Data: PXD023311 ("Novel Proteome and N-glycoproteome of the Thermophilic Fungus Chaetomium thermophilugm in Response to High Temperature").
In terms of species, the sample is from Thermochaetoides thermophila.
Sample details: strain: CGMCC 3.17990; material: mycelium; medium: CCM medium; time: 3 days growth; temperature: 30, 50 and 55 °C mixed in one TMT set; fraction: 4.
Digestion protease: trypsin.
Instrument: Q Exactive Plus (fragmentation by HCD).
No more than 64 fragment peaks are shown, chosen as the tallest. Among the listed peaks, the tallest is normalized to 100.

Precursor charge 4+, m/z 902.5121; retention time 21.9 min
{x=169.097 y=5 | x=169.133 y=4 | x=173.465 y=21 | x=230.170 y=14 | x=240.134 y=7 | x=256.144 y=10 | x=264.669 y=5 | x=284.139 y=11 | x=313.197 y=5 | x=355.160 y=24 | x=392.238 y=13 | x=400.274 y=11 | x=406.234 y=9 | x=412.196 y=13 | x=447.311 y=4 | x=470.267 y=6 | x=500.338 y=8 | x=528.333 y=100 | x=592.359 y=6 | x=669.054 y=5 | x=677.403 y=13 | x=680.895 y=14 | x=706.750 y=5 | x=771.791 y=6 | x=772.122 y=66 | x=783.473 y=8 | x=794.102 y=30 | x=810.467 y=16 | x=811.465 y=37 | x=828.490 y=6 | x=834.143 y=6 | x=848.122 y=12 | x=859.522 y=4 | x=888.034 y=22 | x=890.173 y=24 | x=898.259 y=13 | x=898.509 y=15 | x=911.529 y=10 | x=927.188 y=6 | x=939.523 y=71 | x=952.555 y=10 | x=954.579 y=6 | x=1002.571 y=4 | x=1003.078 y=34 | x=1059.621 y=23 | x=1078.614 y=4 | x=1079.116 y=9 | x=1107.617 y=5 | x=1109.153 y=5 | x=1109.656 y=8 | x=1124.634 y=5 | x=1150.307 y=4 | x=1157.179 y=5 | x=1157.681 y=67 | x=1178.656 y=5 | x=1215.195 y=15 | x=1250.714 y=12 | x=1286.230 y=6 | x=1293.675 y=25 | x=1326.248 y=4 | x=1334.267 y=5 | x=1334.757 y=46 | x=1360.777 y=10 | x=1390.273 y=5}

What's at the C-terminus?
K, lysine.

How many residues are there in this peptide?
25 residues in total.

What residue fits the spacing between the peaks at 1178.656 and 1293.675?
gap=115.019; residue=aspartate (D); residue mass=115.027

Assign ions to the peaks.
169.097 [int PA]; 230.170 [cleaved tag]; 240.134 [int PAA]; 256.144 [int PW-CO]; 284.139 [int PW]; 355.160 [int PAAD]; 400.274 [b2]; 412.196 [int QPW]; 447.311 [y2]; 500.338 [a3]; 528.333 [b3]; 592.359 [y10+++]; 669.054 [y12+++]; 677.403 [y4]; 680.895 [y8++]; 706.750 [y13+++]; 772.122 [y15+++]; 783.473 [a5]; 810.467 [y16+++]; 811.465 [b5]; 834.143 [y17+++]; 859.522 [y9++]; 888.034 [y10++]; 890.173 [y19+++]; 898.259 [precursor-NH3++++]; 898.509 [precursor-NH3++++ isotope]; 911.529 [a6]; 939.523 [b6]; 952.555 [y11++]; 1003.078 [y12++]; 1059.621 [y13++]; 1107.617 [b8]; 1109.153 [y14++]; 1109.656 [y14++ isotope]; 1157.681 [y15++]; 1178.656 [b9]; 1215.195 [y16++]; 1250.714 [y17++]; 1286.230 [y18++]; 1293.675 [b10]; 1326.248 [y19-NH3++]; 1334.757 [y19++]; 1360.777 [y8]; 1390.273 [y20-NH3++]

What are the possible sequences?
(tmt)-GLQPWQPAADPVITEGK(tmt)PNK(tmt)DTEAK(tmt)
Confidence: 99%
Not ruled out: none in contention

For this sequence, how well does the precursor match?
The deviation from the calculated m/z of 902.5130 is -1.0 ppm.